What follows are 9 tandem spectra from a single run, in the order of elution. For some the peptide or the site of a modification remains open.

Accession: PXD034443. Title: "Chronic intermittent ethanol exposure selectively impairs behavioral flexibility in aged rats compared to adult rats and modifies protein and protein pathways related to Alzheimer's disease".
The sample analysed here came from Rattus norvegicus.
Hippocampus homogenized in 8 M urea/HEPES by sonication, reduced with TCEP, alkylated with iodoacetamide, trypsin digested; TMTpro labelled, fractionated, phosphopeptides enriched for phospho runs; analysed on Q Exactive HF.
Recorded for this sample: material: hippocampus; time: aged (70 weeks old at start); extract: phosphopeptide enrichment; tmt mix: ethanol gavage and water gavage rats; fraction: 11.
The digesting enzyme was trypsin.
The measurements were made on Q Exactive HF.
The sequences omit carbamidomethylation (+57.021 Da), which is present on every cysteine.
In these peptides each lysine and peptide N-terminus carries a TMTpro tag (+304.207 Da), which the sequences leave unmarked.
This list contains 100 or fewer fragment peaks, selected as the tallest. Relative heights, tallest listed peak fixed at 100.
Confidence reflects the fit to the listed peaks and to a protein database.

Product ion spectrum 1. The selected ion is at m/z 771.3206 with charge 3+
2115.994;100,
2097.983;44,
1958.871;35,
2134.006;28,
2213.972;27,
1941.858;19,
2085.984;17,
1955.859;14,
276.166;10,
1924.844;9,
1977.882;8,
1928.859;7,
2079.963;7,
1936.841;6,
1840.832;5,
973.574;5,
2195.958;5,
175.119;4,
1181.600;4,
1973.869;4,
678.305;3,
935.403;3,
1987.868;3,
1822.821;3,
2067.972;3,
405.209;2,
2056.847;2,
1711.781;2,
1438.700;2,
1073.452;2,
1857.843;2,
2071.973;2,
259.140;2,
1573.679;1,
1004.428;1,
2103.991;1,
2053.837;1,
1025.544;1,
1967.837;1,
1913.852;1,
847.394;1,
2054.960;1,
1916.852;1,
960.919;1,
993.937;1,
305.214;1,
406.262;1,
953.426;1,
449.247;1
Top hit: THS(+79.97)REQSS(+79.97)QESGEETR (65%) / THS(+79.97)REQS(+79.97)SQESGEETR (20%)
Protein match: Secretogranin-1 (Chgb, O35314)
Species: Rattus norvegicus
Peak annotations (best match): y2 (276.166), y1 (175.119), y6 (678.305), y8 (935.403), y3 (405.209), y2-17 (259.140), y9-98 (1004.428), b6-98 (1025.544), whole tag (305.214), b1 (406.262), b5-98^2 (449.247)

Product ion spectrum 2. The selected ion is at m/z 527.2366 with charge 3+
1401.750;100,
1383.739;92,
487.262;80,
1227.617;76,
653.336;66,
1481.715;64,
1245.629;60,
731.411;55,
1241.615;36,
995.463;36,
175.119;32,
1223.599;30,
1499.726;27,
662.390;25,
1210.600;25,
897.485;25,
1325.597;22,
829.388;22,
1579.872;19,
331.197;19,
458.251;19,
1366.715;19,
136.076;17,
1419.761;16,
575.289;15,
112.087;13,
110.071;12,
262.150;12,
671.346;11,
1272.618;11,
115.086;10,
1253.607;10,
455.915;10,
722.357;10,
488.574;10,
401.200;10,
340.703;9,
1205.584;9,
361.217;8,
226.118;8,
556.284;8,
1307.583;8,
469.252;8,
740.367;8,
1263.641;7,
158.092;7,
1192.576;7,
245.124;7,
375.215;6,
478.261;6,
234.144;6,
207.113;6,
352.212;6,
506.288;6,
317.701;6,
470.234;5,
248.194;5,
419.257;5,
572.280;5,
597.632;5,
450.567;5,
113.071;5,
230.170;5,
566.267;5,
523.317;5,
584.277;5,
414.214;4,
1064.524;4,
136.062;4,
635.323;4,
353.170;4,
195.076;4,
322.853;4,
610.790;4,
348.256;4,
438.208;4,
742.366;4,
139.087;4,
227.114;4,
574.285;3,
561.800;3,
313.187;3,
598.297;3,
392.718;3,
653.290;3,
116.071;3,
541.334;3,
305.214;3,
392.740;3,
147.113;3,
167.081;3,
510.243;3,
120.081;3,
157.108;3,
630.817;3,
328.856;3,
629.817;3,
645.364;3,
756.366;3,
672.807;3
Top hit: GGSRS(+79.97)PS(+79.97)PQSR (99%)
Bonds covered: 7 of 10
Protein match: Phosphatidylinositol 4,5-bisphosphate 5-phosphatase A (Inpp5j, Q9JMC1)
Species: Rattus norvegicus
Order taken from the database: G1-G2, P6-S7, P8-Q9
Peak annotations: y4 (487.262), y6-98 (653.336), b5-98 (731.411), b7-98 (995.463), y1 (175.119), b4 (662.390), b5 (829.388), immonium R-17 (112.087), y2 (262.150), y5-98 (556.284), y4-18 (469.252), y1-17 (158.092), y2-17 (245.124), b3 (506.288), y4-17 (470.234), b2 (419.257), b9-98^2 (610.790), whole tag (305.214), y1-18 (157.108), b4-17 (645.364)

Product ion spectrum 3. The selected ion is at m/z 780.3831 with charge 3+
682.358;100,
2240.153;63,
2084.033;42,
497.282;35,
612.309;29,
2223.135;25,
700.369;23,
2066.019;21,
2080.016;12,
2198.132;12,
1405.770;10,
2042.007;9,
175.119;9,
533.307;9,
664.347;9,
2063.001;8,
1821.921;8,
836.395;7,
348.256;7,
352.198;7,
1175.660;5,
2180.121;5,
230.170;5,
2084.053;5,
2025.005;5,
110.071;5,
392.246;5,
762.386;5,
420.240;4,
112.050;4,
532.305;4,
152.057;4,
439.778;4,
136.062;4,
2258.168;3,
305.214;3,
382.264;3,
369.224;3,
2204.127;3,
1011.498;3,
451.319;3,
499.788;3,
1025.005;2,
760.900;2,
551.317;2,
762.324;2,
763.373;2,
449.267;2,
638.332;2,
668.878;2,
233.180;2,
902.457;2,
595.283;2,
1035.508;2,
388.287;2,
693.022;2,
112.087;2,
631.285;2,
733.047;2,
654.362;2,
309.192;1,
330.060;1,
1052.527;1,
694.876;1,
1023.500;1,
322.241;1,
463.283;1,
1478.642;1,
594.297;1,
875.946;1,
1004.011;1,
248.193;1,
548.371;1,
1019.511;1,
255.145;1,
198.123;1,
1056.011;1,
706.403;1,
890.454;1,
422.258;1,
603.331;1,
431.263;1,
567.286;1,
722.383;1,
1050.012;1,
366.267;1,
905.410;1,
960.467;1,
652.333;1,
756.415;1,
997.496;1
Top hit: DATEDS(+79.97)ITEDDKRR (85%) / DATEDSIT(+79.97)EDDKRR (10%)
Bonds covered: 6 of 13
Order taken from the database: A2-D5, I7-D10, K12-R13
Peak annotations (best match): y9-98 (1405.770), y1 (175.119), y13-98 (1821.921), b5 (836.395), a1 (392.246), b1 (420.240), y4^2 (439.778), whole tag (305.214), y3^2 (382.264), y10-98^2 (760.900), y8^2 (668.878), immonium R-17 (112.087), a2 (463.283), b11-98 (1478.642), y12-98^2 (875.946), y7-18^2 (603.331), y4-17^2 (431.263), b6-98 (905.410)

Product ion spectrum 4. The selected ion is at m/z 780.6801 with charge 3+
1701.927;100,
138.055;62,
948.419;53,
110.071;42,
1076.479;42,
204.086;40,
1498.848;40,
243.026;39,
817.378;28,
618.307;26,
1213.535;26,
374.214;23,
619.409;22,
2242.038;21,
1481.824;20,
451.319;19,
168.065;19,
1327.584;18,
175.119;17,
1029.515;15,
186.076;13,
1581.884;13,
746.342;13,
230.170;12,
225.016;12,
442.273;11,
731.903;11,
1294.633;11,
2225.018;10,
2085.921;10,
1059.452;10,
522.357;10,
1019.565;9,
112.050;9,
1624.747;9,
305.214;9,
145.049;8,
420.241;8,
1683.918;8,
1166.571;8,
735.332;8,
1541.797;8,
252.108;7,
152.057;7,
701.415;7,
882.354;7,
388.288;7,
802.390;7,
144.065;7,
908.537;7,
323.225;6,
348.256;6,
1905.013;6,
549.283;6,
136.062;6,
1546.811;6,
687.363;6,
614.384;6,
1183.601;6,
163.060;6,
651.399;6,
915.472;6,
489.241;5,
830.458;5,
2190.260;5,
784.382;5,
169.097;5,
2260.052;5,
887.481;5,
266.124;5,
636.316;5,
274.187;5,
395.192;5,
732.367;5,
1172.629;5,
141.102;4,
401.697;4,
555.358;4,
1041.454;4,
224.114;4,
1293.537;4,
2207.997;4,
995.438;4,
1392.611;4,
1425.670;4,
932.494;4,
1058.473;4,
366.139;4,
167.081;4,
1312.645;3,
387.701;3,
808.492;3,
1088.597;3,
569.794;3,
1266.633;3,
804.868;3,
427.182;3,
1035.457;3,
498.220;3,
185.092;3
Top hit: DES(+79.97)PSINHQMAQEDAQR (95%)
Bonds covered: 12 of 16
Protein match: Annexin (Anxa7, F7F6D1)
Species: Rattus norvegicus
Order taken from the database: P4-I6, Q12-E13, A15-Q16
Peak annotations: y8 (948.419), immonium H (110.071), y9 (1076.479), y7 (817.378), b3-98 (618.307), y10 (1213.535), y3 (374.214), y11 (1327.584), y1 (175.119), b7-98 (1029.515), y6 (746.342), b9-98 (1294.633), y9-17 (1059.452), y14 (1624.747), whole tag (305.214), b1 (420.241), b8-98 (1166.571), b5-18 (882.354), b5-98 (802.390), b2 (549.283), b6-98 (915.472), y4 (489.241), b6-18 (995.438), b9 (1392.611), b10-98 (1425.670), y9-18 (1058.473)

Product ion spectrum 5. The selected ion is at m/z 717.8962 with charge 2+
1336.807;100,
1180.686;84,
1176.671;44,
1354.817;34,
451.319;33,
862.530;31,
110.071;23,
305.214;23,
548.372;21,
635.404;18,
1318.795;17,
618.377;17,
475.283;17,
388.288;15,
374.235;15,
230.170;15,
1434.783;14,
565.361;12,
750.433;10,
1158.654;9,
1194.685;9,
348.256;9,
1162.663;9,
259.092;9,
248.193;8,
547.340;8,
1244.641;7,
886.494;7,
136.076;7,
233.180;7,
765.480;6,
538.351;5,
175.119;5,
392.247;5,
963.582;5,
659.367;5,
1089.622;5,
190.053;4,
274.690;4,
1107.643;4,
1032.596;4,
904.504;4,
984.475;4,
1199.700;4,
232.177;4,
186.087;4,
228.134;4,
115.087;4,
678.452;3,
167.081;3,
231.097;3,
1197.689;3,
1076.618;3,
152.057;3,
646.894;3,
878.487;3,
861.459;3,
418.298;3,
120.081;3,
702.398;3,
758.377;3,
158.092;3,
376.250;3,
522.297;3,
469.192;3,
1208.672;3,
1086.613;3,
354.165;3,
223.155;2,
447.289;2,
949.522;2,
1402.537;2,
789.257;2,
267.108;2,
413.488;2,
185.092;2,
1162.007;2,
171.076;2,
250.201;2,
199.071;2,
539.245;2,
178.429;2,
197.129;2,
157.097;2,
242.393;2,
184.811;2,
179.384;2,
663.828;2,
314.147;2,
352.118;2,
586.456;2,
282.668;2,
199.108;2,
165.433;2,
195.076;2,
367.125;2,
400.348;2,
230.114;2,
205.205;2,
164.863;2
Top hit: S(+79.97)TPSLNK (60%) / ST(+79.97)PSLNK (35%)
Peak annotations (best match): y1 (451.319), y5 (862.530), whole tag (305.214), b2-98 (475.283), y4-18^2 (374.235), p (1434.783), y2 (565.361), b6-98 (886.494), y4 (765.480), y6 (963.582), b4-98 (659.367), b6 (984.475), y3 (678.452)

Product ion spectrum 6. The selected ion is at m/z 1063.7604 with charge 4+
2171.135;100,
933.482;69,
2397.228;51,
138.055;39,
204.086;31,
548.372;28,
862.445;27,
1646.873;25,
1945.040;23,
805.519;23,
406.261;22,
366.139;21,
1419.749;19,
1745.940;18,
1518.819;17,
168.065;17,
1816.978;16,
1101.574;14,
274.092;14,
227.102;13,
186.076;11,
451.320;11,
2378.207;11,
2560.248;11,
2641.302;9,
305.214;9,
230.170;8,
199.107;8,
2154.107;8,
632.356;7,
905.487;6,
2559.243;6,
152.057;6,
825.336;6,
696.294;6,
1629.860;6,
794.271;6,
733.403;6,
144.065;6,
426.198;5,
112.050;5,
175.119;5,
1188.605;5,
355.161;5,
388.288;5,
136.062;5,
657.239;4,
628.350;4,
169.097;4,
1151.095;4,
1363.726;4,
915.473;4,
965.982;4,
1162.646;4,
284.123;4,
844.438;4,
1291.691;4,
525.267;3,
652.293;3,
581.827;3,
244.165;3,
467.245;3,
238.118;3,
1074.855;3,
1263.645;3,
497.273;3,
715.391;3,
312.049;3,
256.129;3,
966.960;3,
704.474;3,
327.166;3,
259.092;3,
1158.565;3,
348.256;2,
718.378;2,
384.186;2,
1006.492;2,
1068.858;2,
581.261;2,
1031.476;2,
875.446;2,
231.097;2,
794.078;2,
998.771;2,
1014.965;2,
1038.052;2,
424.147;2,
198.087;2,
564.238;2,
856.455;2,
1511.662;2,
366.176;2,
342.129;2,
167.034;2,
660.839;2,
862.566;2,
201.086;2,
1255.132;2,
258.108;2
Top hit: TPETEAPASQS(+79.97)GADEPEPEGAAVQVQENQDTRPK (98%)
Bonds covered: 23 of 33
Protein match: Melanoma-associated antigen D1 (Maged2, A0A0G2K8U1)
Species: Rattus norvegicus
Order taken from the database: P2-E3, P7-A8, Q10-A13, P16-E17, P18-E19, G20-A21, N28-D30
Peak annotations: y17 (2171.135), b6 (933.482), y19 (2397.228), y2 (548.372), b5 (862.445), y11 (1646.873), y15 (1945.040), y4 (805.519), b1 (406.261), y9 (1419.749), y12 (1745.940), y10 (1518.819), y13 (1816.978), b8 (1101.574), PE internal (227.102), y1 (451.320), y21 (2641.302), whole tag (305.214), PE-28 internal (199.107), y17-17 (2154.107), b3 (632.356), a6 (905.487), y11-17 (1629.860), b4 (733.403), PEGAA internal (426.198), b9 (1188.605), PEGA internal (355.161), AP internal (169.097), b6-18 (915.473), y7 (1162.646), PEG internal (284.123), b5-18 (844.438), y8 (1291.691), PEGAAV internal (525.267), y7^2 (581.827), PAS-18 internal (238.118), y20^2 (1263.645), b4-18 (715.391), PAS internal (256.129), y3 (704.474), APAS internal (327.166), PASQ internal (384.186), ET internal (231.097), DEP internal (342.129), EA internal (201.086), y20-17^2 (1255.132), QE internal (258.108)

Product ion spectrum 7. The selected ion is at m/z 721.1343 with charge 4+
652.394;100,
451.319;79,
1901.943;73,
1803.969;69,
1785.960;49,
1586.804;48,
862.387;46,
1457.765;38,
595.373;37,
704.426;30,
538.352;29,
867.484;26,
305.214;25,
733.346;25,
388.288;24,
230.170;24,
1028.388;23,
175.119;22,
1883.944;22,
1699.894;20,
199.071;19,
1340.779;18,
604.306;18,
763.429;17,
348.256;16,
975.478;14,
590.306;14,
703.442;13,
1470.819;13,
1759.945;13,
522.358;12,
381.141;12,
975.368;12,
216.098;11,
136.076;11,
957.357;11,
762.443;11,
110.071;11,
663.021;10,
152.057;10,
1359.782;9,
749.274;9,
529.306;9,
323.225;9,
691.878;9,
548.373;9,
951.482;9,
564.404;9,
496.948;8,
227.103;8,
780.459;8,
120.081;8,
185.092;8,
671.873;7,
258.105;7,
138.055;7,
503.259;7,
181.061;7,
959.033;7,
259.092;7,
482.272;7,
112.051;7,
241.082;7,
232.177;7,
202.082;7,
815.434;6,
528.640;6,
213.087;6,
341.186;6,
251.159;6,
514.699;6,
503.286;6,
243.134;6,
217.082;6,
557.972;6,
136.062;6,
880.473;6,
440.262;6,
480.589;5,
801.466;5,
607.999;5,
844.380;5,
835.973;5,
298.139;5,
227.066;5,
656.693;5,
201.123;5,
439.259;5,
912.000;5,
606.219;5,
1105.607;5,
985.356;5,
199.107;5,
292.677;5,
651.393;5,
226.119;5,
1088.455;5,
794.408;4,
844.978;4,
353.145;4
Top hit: SHTS(+79.97)LKDELSDISQGGSK (50%) / SHT(+79.97)SLKDELSDISQGGSK (50%)
Protein match: C-Jun-amino-terminal kinase-interacting protein 4 (Spag9, E9PSJ4)
Species: Rattus norvegicus
Peak annotations (best match): y4 (652.394), y1 (451.319), b11 (1901.943), b11-98 (1803.969), b8 (1586.804), b7 (1457.765), y3 (595.373), y2 (538.352), y6 (867.484), whole tag (305.214), b11-18 (1883.944), b9 (1699.894), y5-17 (763.429), SQ internal (216.098), y5-18 (762.443), immonium H (110.071), b7-98 (1359.782), b2 (529.306), b11^2 (951.482), y5 (780.459), b6^2 (671.873), b12-98^2 (959.033), y7-17^2 (482.272), GGS internal (202.082), EL internal (243.134), b9-98^2 (801.466), LS internal (201.123), b10-98^2 (844.978)

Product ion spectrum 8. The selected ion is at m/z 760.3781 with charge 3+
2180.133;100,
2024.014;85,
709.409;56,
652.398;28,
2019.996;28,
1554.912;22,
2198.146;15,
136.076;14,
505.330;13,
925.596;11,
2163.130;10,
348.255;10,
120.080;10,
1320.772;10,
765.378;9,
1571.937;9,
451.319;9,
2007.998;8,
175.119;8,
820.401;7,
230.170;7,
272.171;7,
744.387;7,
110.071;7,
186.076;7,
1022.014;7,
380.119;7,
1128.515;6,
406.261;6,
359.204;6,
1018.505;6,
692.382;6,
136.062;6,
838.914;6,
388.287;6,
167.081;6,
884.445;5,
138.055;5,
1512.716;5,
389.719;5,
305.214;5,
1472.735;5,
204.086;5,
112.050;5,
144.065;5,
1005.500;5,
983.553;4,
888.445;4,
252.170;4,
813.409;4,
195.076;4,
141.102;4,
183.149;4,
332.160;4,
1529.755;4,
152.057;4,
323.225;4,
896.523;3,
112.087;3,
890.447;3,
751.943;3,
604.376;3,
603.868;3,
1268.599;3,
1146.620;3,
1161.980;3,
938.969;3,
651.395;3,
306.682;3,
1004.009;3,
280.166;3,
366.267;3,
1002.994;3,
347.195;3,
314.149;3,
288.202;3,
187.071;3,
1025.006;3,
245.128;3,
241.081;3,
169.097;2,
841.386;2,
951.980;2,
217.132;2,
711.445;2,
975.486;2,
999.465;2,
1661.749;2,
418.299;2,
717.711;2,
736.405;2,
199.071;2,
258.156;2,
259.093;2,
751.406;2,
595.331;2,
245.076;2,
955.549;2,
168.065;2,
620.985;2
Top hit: TVFPFSYQES(+79.97)PPRSPR (99%)
Bonds covered: 12 of 15
Protein match: Protein kinase AMP-activated non-catalytic subunit gamma 2 (Prkag2, A0A140UHX4)
Species: Rattus norvegicus
Order taken from the database: P4-F5, Q8-S10
Peak annotations: y6 (709.409), b3 (652.398), immonium Y (136.076), b2 (505.330), immonium F (120.080), y13-98^2 (765.378), y1 (175.119), y2 (272.171), b1 (406.261), y3 (359.204), y6-17 (692.382), y14-98^2 (838.914), y7-98^2 (389.719), whole tag (305.214), b10-98 (1472.735), b6 (983.553), y15-98^2 (888.445), PFS internal (332.160), y13-98 (1529.755), b5 (896.523), immonium R-17 (112.087), b7 (1146.620), y5^2 (306.682), b15-98^2 (1004.009), PFS-18 internal (314.149), y4^2 (258.156), y5-17 (595.331), a6 (955.549)

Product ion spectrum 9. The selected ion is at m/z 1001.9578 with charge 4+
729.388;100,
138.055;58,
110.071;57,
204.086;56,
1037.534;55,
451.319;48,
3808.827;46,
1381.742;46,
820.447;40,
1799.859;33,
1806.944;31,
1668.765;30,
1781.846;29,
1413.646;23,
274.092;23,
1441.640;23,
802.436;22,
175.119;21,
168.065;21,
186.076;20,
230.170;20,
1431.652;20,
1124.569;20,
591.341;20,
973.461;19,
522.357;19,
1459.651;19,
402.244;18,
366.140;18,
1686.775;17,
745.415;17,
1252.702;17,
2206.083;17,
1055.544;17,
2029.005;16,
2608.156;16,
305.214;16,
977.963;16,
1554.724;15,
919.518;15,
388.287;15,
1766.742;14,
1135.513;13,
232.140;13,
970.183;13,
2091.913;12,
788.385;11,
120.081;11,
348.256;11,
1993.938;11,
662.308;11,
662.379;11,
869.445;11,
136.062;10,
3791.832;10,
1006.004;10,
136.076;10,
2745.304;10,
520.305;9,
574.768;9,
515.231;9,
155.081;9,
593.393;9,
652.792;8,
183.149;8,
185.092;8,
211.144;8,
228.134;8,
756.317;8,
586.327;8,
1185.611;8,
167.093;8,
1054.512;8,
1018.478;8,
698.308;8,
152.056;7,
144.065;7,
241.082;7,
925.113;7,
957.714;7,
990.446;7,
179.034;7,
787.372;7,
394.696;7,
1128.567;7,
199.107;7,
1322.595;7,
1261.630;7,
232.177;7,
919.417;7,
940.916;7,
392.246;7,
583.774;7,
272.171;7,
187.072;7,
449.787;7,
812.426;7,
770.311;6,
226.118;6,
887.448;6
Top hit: SGHSDS(+79.97)NGFAGHINLPDLVQQSHSPAGT(+79.97)PTEGLGR (70%) / SGHSDSNGFAGHINLPDLVQQS(+79.97)HSPAGT(+79.97)PTEGLGR (10%)
Protein match: non-specific serine/threonine protein kinase (Tnik, A0A0G2K490)
Species: Rattus norvegicus
Peak annotations (best match): y7 (729.388), immonium H (110.071), y11-98 (1037.534), y1 (175.119), y12-98 (1124.569), y4 (402.244), y20-98 (2029.005), whole tag (305.214), y11 (1135.513), y2 (232.140), b5 (788.385), immonium F (120.081), y9-98 (869.445), GLG internal (228.134), b3 (586.327), b5^2 (394.696), y22-98^2 (1128.567), y13-98 (1261.630), b1 (392.246), y8-98 (812.426), PAG internal (226.118)